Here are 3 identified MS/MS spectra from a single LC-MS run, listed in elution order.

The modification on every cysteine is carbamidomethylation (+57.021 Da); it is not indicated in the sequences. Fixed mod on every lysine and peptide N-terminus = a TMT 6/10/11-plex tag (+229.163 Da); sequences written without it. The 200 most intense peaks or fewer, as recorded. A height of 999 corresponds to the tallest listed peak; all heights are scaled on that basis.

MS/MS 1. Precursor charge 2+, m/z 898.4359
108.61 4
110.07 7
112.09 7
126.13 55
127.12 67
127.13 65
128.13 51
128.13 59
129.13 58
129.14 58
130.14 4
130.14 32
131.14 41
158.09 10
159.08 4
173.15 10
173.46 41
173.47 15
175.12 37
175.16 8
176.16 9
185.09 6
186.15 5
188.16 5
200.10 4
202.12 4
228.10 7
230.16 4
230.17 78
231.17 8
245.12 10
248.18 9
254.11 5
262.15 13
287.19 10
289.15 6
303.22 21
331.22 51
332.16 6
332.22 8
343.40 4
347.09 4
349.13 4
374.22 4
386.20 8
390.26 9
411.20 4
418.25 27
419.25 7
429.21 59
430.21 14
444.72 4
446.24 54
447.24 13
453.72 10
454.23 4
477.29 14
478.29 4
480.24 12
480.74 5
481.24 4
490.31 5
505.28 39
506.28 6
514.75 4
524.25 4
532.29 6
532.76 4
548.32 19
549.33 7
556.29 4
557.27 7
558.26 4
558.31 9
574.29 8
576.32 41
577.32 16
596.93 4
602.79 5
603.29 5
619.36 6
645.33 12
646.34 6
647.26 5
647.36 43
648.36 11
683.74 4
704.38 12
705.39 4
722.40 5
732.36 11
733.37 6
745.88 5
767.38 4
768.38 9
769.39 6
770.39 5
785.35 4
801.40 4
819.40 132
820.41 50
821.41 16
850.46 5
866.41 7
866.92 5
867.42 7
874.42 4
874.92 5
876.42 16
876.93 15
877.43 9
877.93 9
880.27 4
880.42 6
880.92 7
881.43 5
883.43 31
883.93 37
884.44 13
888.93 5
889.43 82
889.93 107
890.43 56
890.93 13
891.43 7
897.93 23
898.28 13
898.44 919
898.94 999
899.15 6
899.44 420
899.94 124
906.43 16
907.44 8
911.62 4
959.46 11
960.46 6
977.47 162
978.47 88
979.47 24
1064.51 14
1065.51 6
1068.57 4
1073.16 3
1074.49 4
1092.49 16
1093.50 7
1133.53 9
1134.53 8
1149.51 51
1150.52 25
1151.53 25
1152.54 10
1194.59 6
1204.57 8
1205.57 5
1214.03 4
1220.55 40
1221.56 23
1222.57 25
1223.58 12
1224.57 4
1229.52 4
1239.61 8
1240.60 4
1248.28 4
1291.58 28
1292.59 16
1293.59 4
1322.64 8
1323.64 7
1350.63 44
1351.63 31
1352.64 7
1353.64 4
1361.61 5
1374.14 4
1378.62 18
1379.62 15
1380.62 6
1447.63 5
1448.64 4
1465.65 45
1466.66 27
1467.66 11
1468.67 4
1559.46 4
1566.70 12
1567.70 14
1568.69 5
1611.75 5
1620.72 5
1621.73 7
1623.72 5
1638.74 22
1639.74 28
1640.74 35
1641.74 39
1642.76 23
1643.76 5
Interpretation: TSSAAGDSASSAQPSSR (prob. 99%)
Protein: Cell morphogenesis protein (PAG1)-like protein (CTHT_0033360, G0S5R6); Residues whose order the peaks leave open: P14-S15
Fragment annotation: 112.09 = imm(R-NH3), 126.13 = reporter ion, 127.12 = reporter ion, 127.13 = reporter ion, 128.13 = reporter ion, 128.13 = reporter ion, 129.13 = reporter ion, 129.14 = reporter ion, 130.14 = reporter ion, 130.14 = reporter ion, 131.14 = reporter ion, 158.09 = y1-NH3, 159.08 = internal-SA, 175.12 = y1, 185.09 = internal-PS, 200.10 = internal-AQ, 230.17 = whole tag, 231.17 = whole tag isotope, 245.12 = y2-NH3, 262.15 = y2, 303.22 = a1, 331.22 = b1, 332.16 = y3-NH3, 332.22 = b1 isotope, 390.26 = a2, 418.25 = b2, 419.25 = b2 isotope, 429.21 = y4-NH3, 430.21 = y4-NH3 isotope, 446.24 = y4, 447.24 = y4 isotope, 477.29 = a3, 478.29 = a3 isotope, 480.24 = y10-H2O²⁺, 480.74 = y10-H2O²⁺ isotope, 481.24 = y10-H2O²⁺ 2nd isotope, 505.28 = b3, 506.28 = b3 isotope, 548.32 = a4, 549.33 = a4 isotope, 556.29 = y5-H2O, 557.27 = y5-NH3, 558.31 = b4-H2O, 574.29 = y5, 576.32 = b4, 577.32 = b4 isotope, 619.36 = a5, 645.33 = y6, 646.34 = y6 isotope, 647.36 = b5, 648.36 = b5 isotope, 704.38 = b6, 705.39 = b6 isotope, 732.36 = y7, 733.37 = y7 isotope, 801.40 = b7-H2O, 819.40 = b7, 820.41 = b7 isotope, 821.41 = b7 2nd isotope, 889.43 = precursor-H2O²⁺, 889.93 = precursor-H2O²⁺ isotope, 890.43 = precursor-H2O²⁺ 2nd isotope, 890.93 = precursor-H2O²⁺ 3rd isotope, 898.44 = precursor²⁺, 898.94 = precursor²⁺ isotope, 899.44 = precursor²⁺ 2nd isotope, 899.94 = precursor²⁺ 3rd isotope, 906.43 = b8, 907.44 = b8 isotope, 959.46 = b9-H2O, 960.46 = b9-H2O isotope, 977.47 = b9, 978.47 = b9 isotope, 979.47 = b9 2nd isotope, 1064.51 = b10, 1065.51 = b10 isotope, 1074.49 = y11-H2O, 1092.49 = y11, 1093.50 = y11 isotope, 1133.53 = b11-H2O, 1134.53 = b11-H2O isotope, 1149.51 = y12, 1150.52 = y12 isotope, 1151.53 = y12 2nd isotope, 1152.54 = y12 3rd isotope, 1204.57 = b12-H2O, 1205.57 = b12-H2O isotope, 1220.55 = y13, 1221.56 = y13 isotope, 1222.57 = b12, 1223.58 = b12 isotope, 1224.57 = b12 2nd isotope, 1291.58 = y14, 1292.59 = y14 isotope, 1293.59 = y14 2nd isotope, 1322.64 = a13, 1323.64 = a13 isotope, 1350.63 = b13, 1351.63 = b13 isotope, 1352.64 = b13 2nd isotope, 1353.64 = b13 3rd isotope, 1378.62 = y15, 1379.62 = y15 isotope, 1380.62 = y15 2nd isotope, 1447.63 = y16-H2O, 1448.64 = y16-H2O isotope, 1465.65 = y16, 1466.66 = y16 isotope, 1467.66 = y16 2nd isotope, 1468.67 = y16 3rd isotope

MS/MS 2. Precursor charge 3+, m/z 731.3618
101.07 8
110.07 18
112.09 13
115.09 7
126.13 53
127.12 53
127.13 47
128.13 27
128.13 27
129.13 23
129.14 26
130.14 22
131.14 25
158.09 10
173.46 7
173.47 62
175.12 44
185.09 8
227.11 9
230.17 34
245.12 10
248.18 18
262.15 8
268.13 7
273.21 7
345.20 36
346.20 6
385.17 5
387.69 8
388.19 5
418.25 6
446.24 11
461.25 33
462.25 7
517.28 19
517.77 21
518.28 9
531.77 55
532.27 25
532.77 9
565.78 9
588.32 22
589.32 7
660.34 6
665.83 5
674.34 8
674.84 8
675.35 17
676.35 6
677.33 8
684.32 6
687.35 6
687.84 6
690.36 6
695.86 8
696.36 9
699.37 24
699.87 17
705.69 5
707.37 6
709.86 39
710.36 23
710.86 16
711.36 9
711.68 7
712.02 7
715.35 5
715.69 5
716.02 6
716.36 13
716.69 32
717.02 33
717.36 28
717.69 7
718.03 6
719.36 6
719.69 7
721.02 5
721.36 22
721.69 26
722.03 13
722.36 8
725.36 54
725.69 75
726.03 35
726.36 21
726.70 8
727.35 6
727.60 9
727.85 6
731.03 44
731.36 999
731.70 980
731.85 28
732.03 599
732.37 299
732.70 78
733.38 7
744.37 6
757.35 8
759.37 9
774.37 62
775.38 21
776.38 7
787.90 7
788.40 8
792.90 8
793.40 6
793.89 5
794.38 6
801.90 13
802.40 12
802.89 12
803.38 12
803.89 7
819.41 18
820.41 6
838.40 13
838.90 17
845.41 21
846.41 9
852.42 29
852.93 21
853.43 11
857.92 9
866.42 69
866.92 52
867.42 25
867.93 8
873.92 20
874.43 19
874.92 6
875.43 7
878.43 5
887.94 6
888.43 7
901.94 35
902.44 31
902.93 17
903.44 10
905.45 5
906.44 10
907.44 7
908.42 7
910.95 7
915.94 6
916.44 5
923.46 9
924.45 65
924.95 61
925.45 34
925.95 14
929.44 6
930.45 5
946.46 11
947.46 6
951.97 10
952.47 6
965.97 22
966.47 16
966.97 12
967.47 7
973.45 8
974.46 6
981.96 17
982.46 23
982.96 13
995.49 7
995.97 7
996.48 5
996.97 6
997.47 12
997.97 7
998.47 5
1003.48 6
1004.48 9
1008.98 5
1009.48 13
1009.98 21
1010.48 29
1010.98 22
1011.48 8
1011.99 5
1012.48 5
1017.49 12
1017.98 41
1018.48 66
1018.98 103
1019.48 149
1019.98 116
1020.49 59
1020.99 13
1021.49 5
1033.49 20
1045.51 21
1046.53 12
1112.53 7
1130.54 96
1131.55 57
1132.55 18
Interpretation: DTAASGSSRPSTAPSEAQSR (prob. 99%)
Protein: Orc1-like AAA ATPase domain-containing protein (CTHT_0017480, G0S2J8); Residues whose order the peaks leave open: G6-S7
Fragment annotation: 101.07 = imm(Q), 112.09 = imm(R-NH3), 126.13 = reporter ion, 127.12 = reporter ion, 127.13 = reporter ion, 128.13 = reporter ion, 128.13 = reporter ion, 129.13 = reporter ion, 129.14 = reporter ion, 130.14 = reporter ion, 131.14 = reporter ion, 158.09 = y1-NH3, 175.12 = y1, 185.09 = internal-PS, 230.17 = whole tag, 245.12 = y2-NH3, 262.15 = y2, 345.20 = b1, 346.20 = b1 isotope, 385.17 = internal-APSE, 387.69 = y7²⁺, 388.19 = y7²⁺ isotope, 418.25 = a2, 446.24 = b2, 461.25 = y4, 462.25 = y4 isotope, 517.28 = b3, 531.77 = b9²⁺, 532.27 = b9²⁺ isotope, 532.77 = b9²⁺ 2nd isotope, 565.78 = y11²⁺, 588.32 = b4, 589.32 = b4 isotope, 665.83 = b12-NH3²⁺, 674.34 = b12²⁺, 674.84 = b12²⁺ isotope, 675.35 = b5, 676.35 = b5 isotope, 677.33 = y6, 687.35 = y13²⁺, 687.84 = y13²⁺ isotope, 709.86 = b13²⁺, 710.36 = b13²⁺ isotope, 710.86 = b13²⁺ 2nd isotope, 711.36 = b13²⁺ 3rd isotope, 725.36 = precursor-H2O³⁺, 725.69 = precursor-H2O³⁺ isotope, 726.03 = precursor-H2O³⁺ 2nd isotope, 726.36 = precursor-H2O³⁺ 3rd isotope, 731.36 = precursor³⁺, 731.70 = precursor³⁺ isotope, 732.03 = precursor³⁺ 2nd isotope, 732.37 = precursor³⁺ 3rd isotope, 757.35 = y7-NH3, 759.37 = y15²⁺, 774.37 = y7, 775.38 = y7 isotope, 776.38 = y7 2nd isotope, 792.90 = b15-H2O²⁺, 793.40 = b15-H2O²⁺ isotope, 793.89 = b15-H2O²⁺ 2nd isotope, 801.90 = b15²⁺, 802.40 = b15²⁺ isotope, 802.89 = y16²⁺, 803.38 = y16²⁺ isotope, 803.89 = y16²⁺ 2nd isotope, 819.41 = b7, 820.41 = b7 isotope, 838.40 = y17²⁺, 838.90 = y17²⁺ isotope, 845.41 = y8, 846.41 = y8 isotope, 866.42 = b16²⁺, 866.92 = b16²⁺ isotope, 867.42 = b16²⁺ 2nd isotope, 867.93 = b16²⁺ 3rd isotope, 873.92 = y18²⁺, 874.43 = y18²⁺ isotope, 874.92 = y18²⁺ 2nd isotope, 875.43 = y18²⁺ 3rd isotope, 901.94 = b17²⁺, 902.44 = b17²⁺ isotope, 902.93 = b17²⁺ 2nd isotope, 903.44 = b17²⁺ 3rd isotope, 906.44 = b8, 907.44 = b8 isotope, 915.94 = y19-NH3²⁺, 916.44 = y19-NH3²⁺ isotope, 924.45 = y19²⁺, 924.95 = y19²⁺ isotope, 925.45 = y19²⁺ 2nd isotope, 925.95 = y19²⁺ 3rd isotope, 929.44 = y9-NH3, 930.45 = y9-NH3 isotope, 946.46 = y9, 947.46 = y9 isotope, 965.97 = b18²⁺, 966.47 = b18²⁺ isotope, 966.97 = b18²⁺ 2nd isotope, 967.47 = b18²⁺ 3rd isotope, 1009.48 = b19²⁺, 1009.98 = b19²⁺ isotope, 1010.48 = b19²⁺ 2nd isotope, 1010.98 = b19²⁺ 3rd isotope, 1033.49 = y10, 1045.51 = b9-NH3, 1112.53 = y11-H2O, 1130.54 = y11, 1131.55 = y11 isotope, 1132.55 = y11 2nd isotope

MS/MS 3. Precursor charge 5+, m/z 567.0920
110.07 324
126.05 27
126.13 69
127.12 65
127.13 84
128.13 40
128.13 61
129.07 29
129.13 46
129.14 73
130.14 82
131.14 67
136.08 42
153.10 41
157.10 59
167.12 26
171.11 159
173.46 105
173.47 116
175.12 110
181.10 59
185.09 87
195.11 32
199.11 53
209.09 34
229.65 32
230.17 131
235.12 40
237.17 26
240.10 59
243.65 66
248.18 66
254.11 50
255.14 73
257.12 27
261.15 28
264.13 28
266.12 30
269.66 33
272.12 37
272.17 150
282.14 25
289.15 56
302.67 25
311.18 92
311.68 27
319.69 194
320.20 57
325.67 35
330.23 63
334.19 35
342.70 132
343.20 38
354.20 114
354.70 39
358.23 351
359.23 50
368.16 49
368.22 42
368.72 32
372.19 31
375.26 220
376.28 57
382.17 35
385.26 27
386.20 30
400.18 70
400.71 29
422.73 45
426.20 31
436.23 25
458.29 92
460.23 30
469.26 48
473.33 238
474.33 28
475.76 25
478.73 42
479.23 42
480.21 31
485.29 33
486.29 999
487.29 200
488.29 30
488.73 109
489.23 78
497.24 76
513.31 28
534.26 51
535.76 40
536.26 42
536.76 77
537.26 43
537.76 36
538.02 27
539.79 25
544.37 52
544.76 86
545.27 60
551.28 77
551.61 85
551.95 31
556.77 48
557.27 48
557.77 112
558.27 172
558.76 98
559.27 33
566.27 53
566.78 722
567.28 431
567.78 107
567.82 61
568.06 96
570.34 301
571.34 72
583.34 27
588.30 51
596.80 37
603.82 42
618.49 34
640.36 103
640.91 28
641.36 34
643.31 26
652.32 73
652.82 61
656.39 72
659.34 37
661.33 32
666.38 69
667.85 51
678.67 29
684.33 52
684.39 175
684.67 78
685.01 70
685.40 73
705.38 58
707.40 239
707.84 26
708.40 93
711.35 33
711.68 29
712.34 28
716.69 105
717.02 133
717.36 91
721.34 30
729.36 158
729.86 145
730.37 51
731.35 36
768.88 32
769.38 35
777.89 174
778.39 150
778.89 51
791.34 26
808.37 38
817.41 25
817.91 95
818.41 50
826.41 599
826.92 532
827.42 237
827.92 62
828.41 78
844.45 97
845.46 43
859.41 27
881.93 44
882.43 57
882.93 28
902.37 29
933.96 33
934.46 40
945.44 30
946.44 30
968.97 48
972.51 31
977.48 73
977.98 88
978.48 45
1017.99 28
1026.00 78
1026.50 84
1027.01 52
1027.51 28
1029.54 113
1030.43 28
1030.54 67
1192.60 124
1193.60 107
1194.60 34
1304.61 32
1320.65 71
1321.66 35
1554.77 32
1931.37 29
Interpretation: QQPTPPSSQPPHQYGQHHGQIPR (prob. 99%)
Protein: non-specific serine/threonine protein kinase (CTHT_0044110, G0S907); Residues whose order the peaks leave open: S8-Q9
Fragment annotation: 110.07 = imm(H), 126.13 = reporter ion, 127.12 = reporter ion, 127.13 = reporter ion, 128.13 = reporter ion, 128.13 = reporter ion, 129.13 = reporter ion, 129.14 = reporter ion, 130.14 = reporter ion, 131.14 = reporter ion, 136.08 = imm(Y), 157.10 = internal-PS-CO, 167.12 = internal-PP-CO, 171.11 = internal-PT-CO, 175.12 = y1, 181.10 = internal-PT-H2O, 185.09 = internal-PS, 195.11 = internal-PP, 199.11 = internal-PT, 230.17 = whole tag, 235.12 = internal-PH, 254.11 = internal-PSS-H2O, 255.14 = y2-NH3, 264.13 = internal-PPS-H2O, 266.12 = internal-HQ, 272.12 = internal-PSS, 272.17 = y2, 282.14 = internal-PPS, 330.23 = a1, 354.20 = y6²⁺, 354.70 = y6²⁺ isotope, 358.23 = b1, 359.23 = b1 isotope, 385.26 = y3, 400.18 = internal-PSSQ, 422.73 = y7²⁺, 436.23 = internal-HGQI, 458.29 = a2, 460.23 = internal-QPPH, 469.26 = b2-NH3, 486.29 = b2, 487.29 = b2 isotope, 488.29 = b2 2nd isotope, 497.24 = internal-PPSSQ, 513.31 = y4, 551.28 = y14³⁺, 551.61 = y14³⁺ isotope, 551.95 = y14³⁺ 2nd isotope, 567.28 = internal-PTPPSS, 570.34 = y5, 571.34 = y5 isotope, 583.34 = b3, 596.80 = y10²⁺, 652.32 = y11-NH3²⁺, 652.82 = y11-NH3²⁺ isotope, 656.39 = a4, 666.38 = b4-H2O, 684.33 = y18³⁺, 684.39 = b4, 684.67 = y18³⁺ isotope, 685.01 = y18³⁺ 2nd isotope, 685.40 = b4 isotope, 707.40 = y6, 708.40 = y6 isotope, 716.69 = y19³⁺, 717.02 = y19³⁺ isotope, 717.36 = y19³⁺ 2nd isotope, 729.36 = y12²⁺, 729.86 = y12²⁺ isotope, 730.37 = y12²⁺ 2nd isotope, 769.38 = y13-NH3²⁺, 777.89 = y13²⁺, 778.39 = y13²⁺ isotope, 778.89 = y13²⁺ 2nd isotope, 817.91 = y14-NH3²⁺, 818.41 = y14-NH3²⁺ isotope, 826.41 = y14²⁺, 826.92 = y14²⁺ isotope, 827.42 = y14²⁺ 2nd isotope, 827.92 = y14²⁺ 3rd isotope, 844.45 = y7, 845.46 = y7 isotope, 881.93 = y15-NH3²⁺, 882.43 = y15-NH3²⁺ isotope, 882.93 = y15-NH3²⁺ 2nd isotope, 933.96 = y16²⁺, 934.46 = y16²⁺ isotope, 968.97 = y17-NH3²⁺, 972.51 = y8, 977.48 = y17²⁺, 977.98 = y17²⁺ isotope, 978.48 = y17²⁺ 2nd isotope, 1026.00 = y18²⁺, 1026.50 = y18²⁺ isotope, 1027.01 = y18²⁺ 2nd isotope, 1027.51 = y18²⁺ 3rd isotope, 1029.54 = y9, 1030.54 = y9 isotope, 1192.60 = y10, 1193.60 = y10 isotope, 1194.60 = y10 2nd isotope, 1320.65 = y11, 1321.66 = y11 isotope, 1554.77 = y13

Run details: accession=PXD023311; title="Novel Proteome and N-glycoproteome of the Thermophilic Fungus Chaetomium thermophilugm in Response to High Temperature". The sample originates from Thermochaetoides thermophila. Recorded for this sample: strain: CGMCC 3.17990; material: mycelium; medium: CCM medium; time: 3 days growth; temperature: 30, 50 and 55 °C mixed in one TMT set; fraction: 2. Digestion of the proteins employed trypsin. Peptides were fragmented with HCD and the spectra were recorded on Q Exactive Plus.